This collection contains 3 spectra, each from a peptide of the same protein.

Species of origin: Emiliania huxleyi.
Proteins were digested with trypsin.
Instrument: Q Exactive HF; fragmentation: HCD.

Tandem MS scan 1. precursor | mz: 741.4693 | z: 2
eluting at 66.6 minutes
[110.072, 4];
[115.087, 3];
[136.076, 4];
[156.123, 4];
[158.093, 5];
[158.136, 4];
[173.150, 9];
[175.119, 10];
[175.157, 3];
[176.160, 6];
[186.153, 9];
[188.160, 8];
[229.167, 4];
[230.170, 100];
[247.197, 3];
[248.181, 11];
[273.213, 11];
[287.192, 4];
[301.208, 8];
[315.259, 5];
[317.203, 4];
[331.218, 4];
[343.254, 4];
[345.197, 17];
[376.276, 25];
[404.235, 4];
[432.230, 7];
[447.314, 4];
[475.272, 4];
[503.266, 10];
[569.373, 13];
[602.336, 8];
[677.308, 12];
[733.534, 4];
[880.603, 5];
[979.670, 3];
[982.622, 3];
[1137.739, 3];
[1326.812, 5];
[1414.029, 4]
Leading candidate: (+229.16)-DSAVFK(+229.16)K(+229.16), 0.99
Fragment assignments:
[110.072, 4] = ?;
[115.087, 3] = ?;
[136.076, 4] = ?;
[156.123, 4] = ?;
[158.093, 5] = ?;
[158.136, 4] = ?;
[173.150, 9] = ?;
[175.119, 10] = ?;
[175.157, 3] = ?;
[176.160, 6] = ?;
[186.153, 9] = ?;
[188.160, 8] = ?;
[229.167, 4] = ?;
[230.170, 100] = whole tag;
[247.197, 3] = ?;
[248.181, 11] = ?;
[273.213, 11] = ?;
[287.192, 4] = ?;
[301.208, 8] = ?;
[315.259, 5] = ?;
[317.203, 4] = a1;
[331.218, 4] = ?;
[343.254, 4] = ?;
[345.197, 17] = b1;
[376.276, 25] = y1;
[404.235, 4] = a2;
[432.230, 7] = b2;
[447.314, 4] = ?;
[475.272, 4] = a3;
[503.266, 10] = b3;
[569.373, 13] = y6^2;
[602.336, 8] = b4;
[677.308, 12] = ?;
[733.534, 4] = y2;
[880.603, 5] = y3;
[979.670, 3] = y4;
[982.622, 3] = ?;
[1137.739, 3] = y6;
[1326.812, 5] = ?;
[1414.029, 4] = ?

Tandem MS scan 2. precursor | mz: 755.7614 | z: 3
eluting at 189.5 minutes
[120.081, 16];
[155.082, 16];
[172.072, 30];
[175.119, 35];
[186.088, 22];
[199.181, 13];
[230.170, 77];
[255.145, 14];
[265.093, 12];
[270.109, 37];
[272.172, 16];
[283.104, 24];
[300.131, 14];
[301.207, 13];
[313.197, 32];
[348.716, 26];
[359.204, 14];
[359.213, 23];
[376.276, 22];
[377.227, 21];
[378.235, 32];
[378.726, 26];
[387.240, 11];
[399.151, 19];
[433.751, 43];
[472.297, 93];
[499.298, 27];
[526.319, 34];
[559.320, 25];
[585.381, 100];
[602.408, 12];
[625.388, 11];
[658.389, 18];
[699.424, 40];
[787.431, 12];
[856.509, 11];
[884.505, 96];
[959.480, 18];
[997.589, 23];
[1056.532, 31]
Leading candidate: (+229.16)-ELINGQLLVPGDEVTVSPR, 0.99
Fragment assignments:
[120.081, 16] = ?;
[155.082, 16] = int. PG;
[172.072, 30] = int. NG;
[175.119, 35] = y1;
[186.088, 22] = int. GQ;
[199.181, 13] = ?;
[230.170, 77] = whole tag;
[255.145, 14] = y2-17;
[265.093, 12] = ?;
[270.109, 37] = int. PGD;
[272.172, 16] = y2;
[283.104, 24] = ?;
[300.131, 14] = int. NGQ;
[301.207, 13] = ?;
[313.197, 32] = ?;
[348.716, 26] = ?;
[359.204, 14] = y3;
[359.213, 23] = b1;
[376.276, 22] = ?;
[377.227, 21] = ?;
[378.235, 32] = ?;
[378.726, 26] = ?;
[387.240, 11] = ?;
[399.151, 19] = int. PGDE;
[433.751, 43] = ?;
[472.297, 93] = b2;
[499.298, 27] = ?;
[526.319, 34] = ?;
[559.320, 25] = y5;
[585.381, 100] = b3;
[602.408, 12] = ?;
[625.388, 11] = ?;
[658.389, 18] = y6;
[699.424, 40] = b4;
[787.431, 12] = y7;
[856.509, 11] = a6;
[884.505, 96] = b6;
[959.480, 18] = y9;
[997.589, 23] = b7;
[1056.532, 31] = y10

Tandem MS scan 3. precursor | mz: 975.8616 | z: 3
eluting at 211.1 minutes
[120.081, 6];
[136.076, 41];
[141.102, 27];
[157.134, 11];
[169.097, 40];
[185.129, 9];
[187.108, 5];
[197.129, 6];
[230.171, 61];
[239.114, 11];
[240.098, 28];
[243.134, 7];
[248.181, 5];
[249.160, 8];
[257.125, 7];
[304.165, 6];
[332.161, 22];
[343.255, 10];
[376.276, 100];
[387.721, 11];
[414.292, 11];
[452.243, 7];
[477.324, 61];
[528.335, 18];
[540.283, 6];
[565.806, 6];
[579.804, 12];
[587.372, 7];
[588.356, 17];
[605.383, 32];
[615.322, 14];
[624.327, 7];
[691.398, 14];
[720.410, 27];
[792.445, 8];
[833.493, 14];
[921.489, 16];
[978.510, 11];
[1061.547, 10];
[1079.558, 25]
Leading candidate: (+229.16)-LANYTEGTPAYLALEQQIDQTK(+229.16), 0.99
Fragment assignments:
[120.081, 6] = ?;
[136.076, 41] = Imm-Y;
[141.102, 27] = int. PA-28;
[157.134, 11] = int. LA-28;
[169.097, 40] = int. PA;
[185.129, 9] = int. LA;
[187.108, 5] = ?;
[197.129, 6] = ?;
[230.171, 61] = whole tag;
[239.114, 11] = ?;
[240.098, 28] = ?;
[243.134, 7] = int. LE;
[248.181, 5] = ?;
[249.160, 8] = ?;
[257.125, 7] = int. QQ;
[304.165, 6] = ?;
[332.161, 22] = int. PAY;
[343.255, 10] = b1;
[376.276, 100] = y1;
[387.721, 11] = ?;
[414.292, 11] = b2;
[452.243, 7] = ?;
[477.324, 61] = y2;
[528.335, 18] = b3;
[540.283, 6] = ?;
[565.806, 6] = ?;
[579.804, 12] = ?;
[587.372, 7] = y3-18;
[588.356, 17] = y3-17;
[605.383, 32] = y3;
[615.322, 14] = ?;
[624.327, 7] = ?;
[691.398, 14] = b4;
[720.410, 27] = y4;
[792.445, 8] = b5;
[833.493, 14] = y5;
[921.489, 16] = b6;
[978.510, 11] = b7;
[1061.547, 10] = b8-18;
[1079.558, 25] = b8

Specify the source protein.
Photosystem I reaction center subunit III (psaF, Q4G3B9).

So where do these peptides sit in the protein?
DSAVFKK (33-39), LANYTEGTPAYLALEQQIDQTK (52-73), ELINGQLLVPGDEVTVSPR (166-184).

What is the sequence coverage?
Of the 184 residues in the protein, the peptides cover 48, or 26%.